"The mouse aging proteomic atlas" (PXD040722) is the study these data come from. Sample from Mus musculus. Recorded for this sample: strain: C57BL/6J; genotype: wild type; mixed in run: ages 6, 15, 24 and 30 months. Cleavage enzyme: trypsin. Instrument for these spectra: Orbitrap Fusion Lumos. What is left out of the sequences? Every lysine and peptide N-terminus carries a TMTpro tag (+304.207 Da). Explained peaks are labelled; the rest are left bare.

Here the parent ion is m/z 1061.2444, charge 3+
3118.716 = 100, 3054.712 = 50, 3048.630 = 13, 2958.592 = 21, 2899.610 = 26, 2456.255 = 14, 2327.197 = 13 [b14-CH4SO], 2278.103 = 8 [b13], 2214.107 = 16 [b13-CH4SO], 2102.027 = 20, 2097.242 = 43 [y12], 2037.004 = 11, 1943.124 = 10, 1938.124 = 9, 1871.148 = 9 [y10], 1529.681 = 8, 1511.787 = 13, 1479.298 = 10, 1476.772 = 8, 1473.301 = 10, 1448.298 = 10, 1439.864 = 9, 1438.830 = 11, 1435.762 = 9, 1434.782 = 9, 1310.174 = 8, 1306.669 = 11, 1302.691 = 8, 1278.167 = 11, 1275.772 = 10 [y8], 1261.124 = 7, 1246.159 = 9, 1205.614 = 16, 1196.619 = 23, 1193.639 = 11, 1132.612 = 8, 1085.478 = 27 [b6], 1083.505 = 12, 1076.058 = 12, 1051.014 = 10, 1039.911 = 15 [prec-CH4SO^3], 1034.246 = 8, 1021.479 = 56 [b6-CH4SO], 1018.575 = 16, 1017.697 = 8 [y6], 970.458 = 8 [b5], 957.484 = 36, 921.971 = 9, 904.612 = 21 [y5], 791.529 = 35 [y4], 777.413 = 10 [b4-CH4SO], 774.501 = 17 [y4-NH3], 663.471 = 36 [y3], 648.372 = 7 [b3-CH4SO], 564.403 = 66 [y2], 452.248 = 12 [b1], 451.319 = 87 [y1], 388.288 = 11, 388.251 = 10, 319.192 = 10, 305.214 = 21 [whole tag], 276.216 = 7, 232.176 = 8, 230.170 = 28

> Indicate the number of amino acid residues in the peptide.
The peptide is 18 residues long.

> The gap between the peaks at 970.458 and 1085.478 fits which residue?
Spacing 115.020 -> aspartate (D), residue mass 115.027.

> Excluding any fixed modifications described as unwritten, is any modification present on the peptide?
Yes, this peptide carries oxidation on M1 and oxidation on M3.

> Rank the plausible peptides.
* M[Oxidation]LM[Oxidation]EEDPEKYEELLQVIK - 0.99

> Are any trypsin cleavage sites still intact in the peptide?
1 missed, following K9.

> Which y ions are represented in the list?
y1, y2, y3, y4, y5, y6, y8, y10 and y12.